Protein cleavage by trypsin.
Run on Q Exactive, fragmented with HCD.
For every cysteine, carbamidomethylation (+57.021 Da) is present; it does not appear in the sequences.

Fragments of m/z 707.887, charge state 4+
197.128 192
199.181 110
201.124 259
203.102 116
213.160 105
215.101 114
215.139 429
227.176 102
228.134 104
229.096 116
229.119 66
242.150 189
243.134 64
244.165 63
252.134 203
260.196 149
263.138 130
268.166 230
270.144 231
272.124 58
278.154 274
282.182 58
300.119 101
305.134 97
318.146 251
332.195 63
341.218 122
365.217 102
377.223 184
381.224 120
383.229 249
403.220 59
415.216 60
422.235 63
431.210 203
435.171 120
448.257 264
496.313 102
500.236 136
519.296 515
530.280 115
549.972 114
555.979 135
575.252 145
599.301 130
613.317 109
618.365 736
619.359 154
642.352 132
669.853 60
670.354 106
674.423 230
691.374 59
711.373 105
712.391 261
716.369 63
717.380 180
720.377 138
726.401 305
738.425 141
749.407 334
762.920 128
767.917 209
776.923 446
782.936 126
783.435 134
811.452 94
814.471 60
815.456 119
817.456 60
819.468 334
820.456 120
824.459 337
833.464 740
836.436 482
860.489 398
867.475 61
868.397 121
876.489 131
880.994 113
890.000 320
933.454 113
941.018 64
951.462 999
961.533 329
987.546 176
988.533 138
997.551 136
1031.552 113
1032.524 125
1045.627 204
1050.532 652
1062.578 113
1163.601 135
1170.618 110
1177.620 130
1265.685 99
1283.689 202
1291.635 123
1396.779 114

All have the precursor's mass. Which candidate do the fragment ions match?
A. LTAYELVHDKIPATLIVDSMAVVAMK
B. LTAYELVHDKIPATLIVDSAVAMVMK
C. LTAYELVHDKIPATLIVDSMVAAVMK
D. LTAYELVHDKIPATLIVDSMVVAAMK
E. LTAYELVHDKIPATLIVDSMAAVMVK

C = LTAYELVHDKIPATLIVDSMVAAVMK.

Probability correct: 99%
Peaks accounted for: 197.128 b2-H2O, 199.181 int(LI-CO), 213.160 int(LV), 215.101 int(VD), 215.139 b2, 227.176 int(LI), 242.150 int(VAA), 243.134 int(EL), 252.134 int(PAT-H2O), 268.166 b3-H2O, 270.144 int(PAT), 278.154 y2, 282.182 int(IPA), 318.146 int(SMV), 341.218 int(VAAV), 377.223 y3, 383.229 int(IPAT), 415.216 int(IVDS), 448.257 y4, 496.313 int(PATLI), 519.296 y5, 555.979 b15^3+, 618.365 y6, 642.352 b11^2+, 691.374 b6, 726.401 b13^2+, 749.407 y7, 767.917 b14-H2O^2+, 776.923 b14^2+, 824.459 b15-H2O^2+, 833.464 b15^2+, 836.436 y8, 880.994 b16-H2O^2+, 890.000 b16^2+, 933.454 y9-H2O, 951.462 y9, 988.533 b18-NH3^2+, 1031.552 b19-H2O^2+, 1032.524 y10-H2O, 1050.532 y10, 1163.601 y11, 1170.618 b10, 1265.685 b11-H2O, 1283.689 b11